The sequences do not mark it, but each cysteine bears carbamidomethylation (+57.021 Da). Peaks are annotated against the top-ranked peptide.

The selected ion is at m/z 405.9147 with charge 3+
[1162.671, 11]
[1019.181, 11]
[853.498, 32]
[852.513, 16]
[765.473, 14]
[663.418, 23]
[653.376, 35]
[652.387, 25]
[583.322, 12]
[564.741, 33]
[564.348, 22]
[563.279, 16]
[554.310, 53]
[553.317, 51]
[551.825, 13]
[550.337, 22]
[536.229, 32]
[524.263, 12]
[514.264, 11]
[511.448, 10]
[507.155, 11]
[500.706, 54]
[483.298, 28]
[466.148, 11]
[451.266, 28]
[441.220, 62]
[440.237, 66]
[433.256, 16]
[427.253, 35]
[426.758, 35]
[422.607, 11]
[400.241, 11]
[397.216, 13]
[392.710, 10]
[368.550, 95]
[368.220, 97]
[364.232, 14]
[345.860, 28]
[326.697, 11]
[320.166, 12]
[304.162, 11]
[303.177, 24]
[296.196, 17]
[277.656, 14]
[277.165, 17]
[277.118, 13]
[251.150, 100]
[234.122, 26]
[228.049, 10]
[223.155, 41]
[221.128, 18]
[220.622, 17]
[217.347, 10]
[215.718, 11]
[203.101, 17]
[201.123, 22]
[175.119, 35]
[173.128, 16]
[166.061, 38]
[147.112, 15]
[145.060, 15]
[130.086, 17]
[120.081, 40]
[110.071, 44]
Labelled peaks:
175.119: y1 +R
303.177: y2 +Q
440.237: y3 +H
220.622: y3++
553.317: y4 +I
277.165: y4++
652.387: y5 +V
326.697: y5++
765.473: y6 +L
852.513: y7 +S
426.758: y7++
483.298: y8++ +I
551.825: y9++ +H
368.220: y9+++
251.150: b2 +LH
364.232: b3 +I
451.266: b4 +S
564.348: b5 +L
663.418: b6 +V
433.256: b4-H2O
223.155: a2
400.241: p-NH3+++
110.071: imm H
Leading candidate: LHISLVIHQR 0.99
Precursor mass error: -2.1 ppm; Cleavages seen: 9 of 9; Order not fixed by the main ion series: none

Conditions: Sample conditions: run type: standard. Fragmented using HCD. The peptides are synthetic standards.